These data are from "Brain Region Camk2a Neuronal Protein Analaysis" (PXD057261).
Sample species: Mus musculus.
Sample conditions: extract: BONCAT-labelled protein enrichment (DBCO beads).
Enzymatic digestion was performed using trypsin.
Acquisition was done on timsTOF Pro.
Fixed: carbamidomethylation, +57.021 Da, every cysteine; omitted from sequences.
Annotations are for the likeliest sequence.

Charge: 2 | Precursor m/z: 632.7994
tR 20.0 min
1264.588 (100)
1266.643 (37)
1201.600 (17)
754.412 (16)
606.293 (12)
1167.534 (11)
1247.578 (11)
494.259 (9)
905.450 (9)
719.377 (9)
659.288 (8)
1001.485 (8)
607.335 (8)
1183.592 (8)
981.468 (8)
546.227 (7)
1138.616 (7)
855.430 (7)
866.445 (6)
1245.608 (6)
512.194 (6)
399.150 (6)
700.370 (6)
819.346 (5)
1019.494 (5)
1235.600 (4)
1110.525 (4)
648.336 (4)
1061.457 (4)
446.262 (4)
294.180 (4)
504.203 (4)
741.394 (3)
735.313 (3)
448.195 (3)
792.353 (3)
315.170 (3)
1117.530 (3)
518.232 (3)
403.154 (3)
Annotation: y4 (446.262), y5 (606.293), y6 (719.377), y7 (866.445), y8 (981.468), y9 (1110.525), y10 (1167.534), b4 (399.150), b5 (546.227), b7 (819.346), b9 (1061.457), y3-H2O (315.170), prec (1264.588)
Best match: PGEDFLCLEGK
Confidence in the match: secure, 99%
Mods: only the fixed ones
Formula: C55H85N13O19S
Matched intensity: 47%
Backbone bonds with an ion: 8 of 10
Precursor neutral mass: 1263.584 Da
Specificity: one end was not made by the enzyme
Residues whose order the peaks leave open: L8-E9, G10-K11